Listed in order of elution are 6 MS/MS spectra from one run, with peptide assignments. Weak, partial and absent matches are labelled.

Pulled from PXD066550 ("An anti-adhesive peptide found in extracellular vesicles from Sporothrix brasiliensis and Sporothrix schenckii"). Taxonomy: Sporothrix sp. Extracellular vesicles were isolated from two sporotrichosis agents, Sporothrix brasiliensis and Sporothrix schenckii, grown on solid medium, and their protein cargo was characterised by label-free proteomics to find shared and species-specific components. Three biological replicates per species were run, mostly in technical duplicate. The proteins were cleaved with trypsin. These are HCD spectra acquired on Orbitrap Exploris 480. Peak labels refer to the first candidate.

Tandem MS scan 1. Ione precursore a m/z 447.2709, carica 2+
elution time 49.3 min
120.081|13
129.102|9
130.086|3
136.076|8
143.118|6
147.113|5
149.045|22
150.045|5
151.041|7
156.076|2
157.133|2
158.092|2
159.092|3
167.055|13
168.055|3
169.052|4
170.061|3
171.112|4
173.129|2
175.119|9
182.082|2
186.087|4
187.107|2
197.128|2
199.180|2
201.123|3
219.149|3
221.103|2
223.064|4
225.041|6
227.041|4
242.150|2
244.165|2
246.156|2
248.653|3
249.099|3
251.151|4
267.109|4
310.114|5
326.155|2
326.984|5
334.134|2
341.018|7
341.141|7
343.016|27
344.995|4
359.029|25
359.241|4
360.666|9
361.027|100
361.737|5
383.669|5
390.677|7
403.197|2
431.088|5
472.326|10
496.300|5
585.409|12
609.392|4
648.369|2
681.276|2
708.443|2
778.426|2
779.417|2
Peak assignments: y1 = 175.119; y2 = 246.156; y3 = 359.241; y4 = 496.300; y4++ = 248.653; b2 = 186.087; a2 = 158.092
Assignment: (+43.01)-AAVIHLAR, very low

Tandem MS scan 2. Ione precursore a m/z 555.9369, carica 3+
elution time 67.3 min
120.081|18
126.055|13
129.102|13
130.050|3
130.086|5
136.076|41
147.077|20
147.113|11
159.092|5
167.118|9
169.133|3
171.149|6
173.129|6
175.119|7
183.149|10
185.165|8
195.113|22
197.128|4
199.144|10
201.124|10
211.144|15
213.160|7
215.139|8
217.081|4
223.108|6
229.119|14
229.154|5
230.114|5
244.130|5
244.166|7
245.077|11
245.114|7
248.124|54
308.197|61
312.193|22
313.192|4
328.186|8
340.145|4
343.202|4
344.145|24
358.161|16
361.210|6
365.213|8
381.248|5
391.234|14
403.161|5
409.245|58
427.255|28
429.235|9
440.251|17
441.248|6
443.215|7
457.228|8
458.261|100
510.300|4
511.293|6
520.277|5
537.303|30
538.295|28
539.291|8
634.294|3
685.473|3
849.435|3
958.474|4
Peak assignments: y1 = 147.113; y9 = 958.474; y1-H2O = 129.102; y1-NH3 = 130.086; y2-NH3 = 201.124; y10-H2O++ = 520.277; a2 = 223.108; imm(F) = 120.081; imm(Y) = 136.076
Assignment: YSIDEVHDAFGNVAK as its M+1 isotope, low

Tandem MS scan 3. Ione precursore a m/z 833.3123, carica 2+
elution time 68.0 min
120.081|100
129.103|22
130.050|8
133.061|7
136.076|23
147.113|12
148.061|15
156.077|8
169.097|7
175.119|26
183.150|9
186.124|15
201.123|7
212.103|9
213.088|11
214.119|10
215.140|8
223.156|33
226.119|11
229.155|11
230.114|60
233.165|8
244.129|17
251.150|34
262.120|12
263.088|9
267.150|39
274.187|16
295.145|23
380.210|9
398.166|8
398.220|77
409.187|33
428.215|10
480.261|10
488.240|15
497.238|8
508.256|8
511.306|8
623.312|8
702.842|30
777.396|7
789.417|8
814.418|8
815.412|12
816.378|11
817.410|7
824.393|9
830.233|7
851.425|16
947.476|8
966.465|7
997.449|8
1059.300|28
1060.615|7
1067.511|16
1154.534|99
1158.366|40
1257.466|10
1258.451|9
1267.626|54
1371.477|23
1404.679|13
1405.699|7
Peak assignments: y1 = 148.061; y2 = 263.088; y7 = 830.233; y9 = 1059.300; y10 = 1158.366; y12 = 1371.477; b2 = 295.145; b3 = 409.187; b4 = 508.256; y1-H2O = 130.050; a2 = 267.150; a4 = 480.261; internal VVND = 428.215; imm(F) = 120.081
Assignment: FFNVVNDDDAEDDE + a sodium ion in place of a proton (+21.982 Da) (site open), fairly high

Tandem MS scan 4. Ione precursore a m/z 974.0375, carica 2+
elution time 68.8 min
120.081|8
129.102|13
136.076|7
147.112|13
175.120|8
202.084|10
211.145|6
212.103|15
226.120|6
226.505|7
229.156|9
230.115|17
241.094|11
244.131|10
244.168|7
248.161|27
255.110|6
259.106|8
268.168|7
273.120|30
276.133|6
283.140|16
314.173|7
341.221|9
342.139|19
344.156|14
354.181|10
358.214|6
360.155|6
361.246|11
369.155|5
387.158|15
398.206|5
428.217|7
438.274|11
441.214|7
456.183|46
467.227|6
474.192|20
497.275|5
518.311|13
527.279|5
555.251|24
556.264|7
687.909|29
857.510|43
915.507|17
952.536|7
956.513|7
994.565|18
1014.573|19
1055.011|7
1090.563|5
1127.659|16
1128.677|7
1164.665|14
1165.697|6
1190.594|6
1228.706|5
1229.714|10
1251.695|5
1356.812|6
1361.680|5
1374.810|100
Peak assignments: y1 = 147.112; y2 = 248.161; y3 = 361.246; y8 = 857.510; y9 = 994.565; y11 = 1164.665; y13 = 1374.810; y13++ = 687.909; b2 = 202.084; b3 = 259.106; b4 = 387.158; b5 = 474.192; b11 = 1090.563; y1-H2O = 129.102; y13-H2O = 1356.812; b3-H2O = 241.094; b4-H2O = 369.155; b5-H2O = 456.183; b6-H2O = 555.251; internal PL = 211.145; internal SGQ-H2O = 255.110; internal SGQ = 273.120; internal PSNV = 398.206; internal PSNVV = 497.275; internal PLGIH = 518.311
Assignment: (+43.01)-ASGQSVPLGIHPSNVVITK, fairly high
Elemental formula: C85H143N25O27
Calculated mass: 1946.0585 Da
Share of listed intensity explained: 58%
Bonds covered: 11 of 18

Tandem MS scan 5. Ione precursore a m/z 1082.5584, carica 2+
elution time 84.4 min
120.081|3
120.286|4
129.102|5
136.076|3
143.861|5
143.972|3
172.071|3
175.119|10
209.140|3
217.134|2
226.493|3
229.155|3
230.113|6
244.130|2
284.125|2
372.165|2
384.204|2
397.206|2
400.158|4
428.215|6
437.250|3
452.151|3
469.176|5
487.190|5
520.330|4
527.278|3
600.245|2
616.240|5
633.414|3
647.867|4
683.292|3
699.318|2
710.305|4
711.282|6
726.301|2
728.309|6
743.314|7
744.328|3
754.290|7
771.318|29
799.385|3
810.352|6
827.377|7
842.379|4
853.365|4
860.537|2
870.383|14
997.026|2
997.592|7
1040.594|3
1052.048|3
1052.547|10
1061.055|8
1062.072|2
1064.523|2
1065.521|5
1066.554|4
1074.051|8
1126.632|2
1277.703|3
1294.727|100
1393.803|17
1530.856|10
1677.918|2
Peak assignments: y1 = 175.119; y4 = 520.330; y5 = 633.414; y7 = 860.537; y8 = 997.592; y9 = 1126.632; y11 = 1294.727; y11++ = 647.867; y12 = 1393.803; y13 = 1530.856; y14 = 1677.918; y17++ = 997.026; b1 = 172.071; b3 = 400.158; b4 = 487.190; b6 = 771.318; b7 = 870.383; y11-NH3 = 1277.703; b4-H2O = 469.176; b5-H2O = 616.240; b6-NH3 = 754.290; b7-NH3 = 853.365; a3 = 372.165; precursor-NH3++ = 1074.051; internal FHV = 384.204; internal VPAE = 397.206; imm(F) = 120.081
Assignment: (+43.01)-QNNSFHVPAEHNLIFVVR, fairly high
Elemental formula: C97H146N30O27
Calculated mass: 2163.0974 Da
Share of listed intensity explained: 63%
Bonds covered: 12 of 17

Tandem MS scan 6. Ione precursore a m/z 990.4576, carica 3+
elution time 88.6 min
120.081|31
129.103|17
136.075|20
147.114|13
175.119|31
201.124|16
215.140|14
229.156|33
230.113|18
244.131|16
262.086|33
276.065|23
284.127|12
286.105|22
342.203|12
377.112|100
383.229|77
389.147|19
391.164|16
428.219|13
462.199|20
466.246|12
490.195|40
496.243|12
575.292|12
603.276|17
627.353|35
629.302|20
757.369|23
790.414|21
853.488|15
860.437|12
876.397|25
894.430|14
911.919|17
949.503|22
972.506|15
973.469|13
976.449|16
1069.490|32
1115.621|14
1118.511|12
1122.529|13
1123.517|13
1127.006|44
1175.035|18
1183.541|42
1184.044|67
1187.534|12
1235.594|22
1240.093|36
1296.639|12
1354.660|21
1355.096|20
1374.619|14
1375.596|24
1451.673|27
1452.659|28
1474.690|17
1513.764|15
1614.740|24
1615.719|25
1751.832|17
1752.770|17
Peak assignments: y1 = 175.119; y3 = 466.246; y4 = 629.302; y5 = 757.369; y6 = 894.430; y8 = 1122.529; y9 = 1235.594; y11 = 1451.673; y12 = 1614.740; y13++ = 876.397; y14++ = 911.919; y15++ = 976.449; y17++ = 1069.490; y18++ = 1127.006; y19++ = 1183.541; y20++ = 1240.093; y21++ = 1296.639; b2 = 262.086; b3 = 377.112; b4 = 490.195; b5 = 603.276; y19-NH3++ = 1175.035; internal C(+57.02)D = 276.065; internal DLL = 342.203; internal C(+57.02)DL = 389.147; imm(Y) = 136.075; y19++ 13C = 1184.044
Assignment: TC(+57.02)DLLLDSVEAHYTDLNNHQYYQR as its M+1 isotope, high
Elemental formula: C128H190N36O44S
Calculated mass: 2967.3457 Da
Share of listed intensity explained: 51%
Bonds covered: 18 of 23